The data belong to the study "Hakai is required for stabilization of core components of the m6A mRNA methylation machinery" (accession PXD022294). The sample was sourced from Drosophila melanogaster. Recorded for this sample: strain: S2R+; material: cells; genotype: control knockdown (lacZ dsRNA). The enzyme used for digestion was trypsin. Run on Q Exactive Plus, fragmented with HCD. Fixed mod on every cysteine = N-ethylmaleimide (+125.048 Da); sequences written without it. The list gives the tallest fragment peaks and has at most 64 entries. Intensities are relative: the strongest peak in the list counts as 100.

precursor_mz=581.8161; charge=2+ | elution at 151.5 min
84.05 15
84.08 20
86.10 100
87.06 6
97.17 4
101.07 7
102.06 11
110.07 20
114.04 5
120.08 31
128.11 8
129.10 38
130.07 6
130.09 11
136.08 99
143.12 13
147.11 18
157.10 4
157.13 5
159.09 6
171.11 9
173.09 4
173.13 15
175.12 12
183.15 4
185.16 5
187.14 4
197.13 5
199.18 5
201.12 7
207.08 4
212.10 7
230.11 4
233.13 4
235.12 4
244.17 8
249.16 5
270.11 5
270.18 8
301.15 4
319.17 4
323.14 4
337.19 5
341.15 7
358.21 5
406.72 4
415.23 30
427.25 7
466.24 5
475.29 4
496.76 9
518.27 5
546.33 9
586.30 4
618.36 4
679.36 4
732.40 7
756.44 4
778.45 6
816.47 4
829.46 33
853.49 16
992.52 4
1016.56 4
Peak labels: immonium K-NH3 = 84.08, immonium L/I = 86.10, immonium N = 87.06, immonium F = 120.08, y1-H2O = 129.10, y1-NH3 = 130.09, immonium Y = 136.08, a2 = 143.12, y1 = 147.11, b2 = 171.11, int. PN = 212.10, y2 = 244.17, y3 = 358.21, y7-NH3^2 = 406.72, y7^2 = 415.23, y8^2 = 496.76, int. PNFLN = 586.30, y5 = 618.36, y6 = 732.40, y7 = 829.46, y8 = 992.52
Possible identities: {"GLYPNFLNPK": "99%"}
Chemical formula: C56H83N13O14 | Calculated mass: 1161.6182 Da | Matched intensity: 62% | Backbone bonds with an ion: 7 of 9 | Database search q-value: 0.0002 | Precursor neutral mass: 1161.618 Da | Residues whose order the peaks leave open: G1-L2, F6-L7